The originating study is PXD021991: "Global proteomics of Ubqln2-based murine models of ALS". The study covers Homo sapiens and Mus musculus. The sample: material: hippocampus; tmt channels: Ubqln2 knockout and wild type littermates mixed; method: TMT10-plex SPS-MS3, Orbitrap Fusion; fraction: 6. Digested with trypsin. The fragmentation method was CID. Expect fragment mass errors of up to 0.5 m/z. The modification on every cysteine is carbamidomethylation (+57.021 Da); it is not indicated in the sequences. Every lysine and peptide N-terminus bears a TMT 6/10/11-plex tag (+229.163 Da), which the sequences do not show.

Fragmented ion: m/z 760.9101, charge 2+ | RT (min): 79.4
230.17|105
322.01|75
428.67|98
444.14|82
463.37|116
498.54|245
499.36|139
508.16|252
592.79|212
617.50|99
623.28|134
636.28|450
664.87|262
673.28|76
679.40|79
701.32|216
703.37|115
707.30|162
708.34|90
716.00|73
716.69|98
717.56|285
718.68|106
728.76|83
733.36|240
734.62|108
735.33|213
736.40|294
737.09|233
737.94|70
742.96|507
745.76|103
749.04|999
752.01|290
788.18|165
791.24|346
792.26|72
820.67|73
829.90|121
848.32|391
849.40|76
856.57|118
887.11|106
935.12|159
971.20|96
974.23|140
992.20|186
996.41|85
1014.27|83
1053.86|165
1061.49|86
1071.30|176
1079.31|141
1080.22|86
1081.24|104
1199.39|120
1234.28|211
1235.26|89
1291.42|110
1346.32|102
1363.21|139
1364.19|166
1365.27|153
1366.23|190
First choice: GPGPYSPSVQFR (prob. 0.98)
Intensity explained: 20%
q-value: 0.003
Order taken from the database: P2-Y5, S8-V9, F11-R12
Fragment assignments:
m/z 322.01: y2+
m/z 636.28: y5+
m/z 733.36: y6+
m/z 1234.28: y11+
m/z 701.32: b5+
m/z 788.18: b6+
m/z 1071.30: b9+
m/z 1199.39: b10+
m/z 716.00: y6-NH3+
m/z 673.28: a5+
m/z 752.01: prec-H2O++
m/z 1235.26: y11+ iso1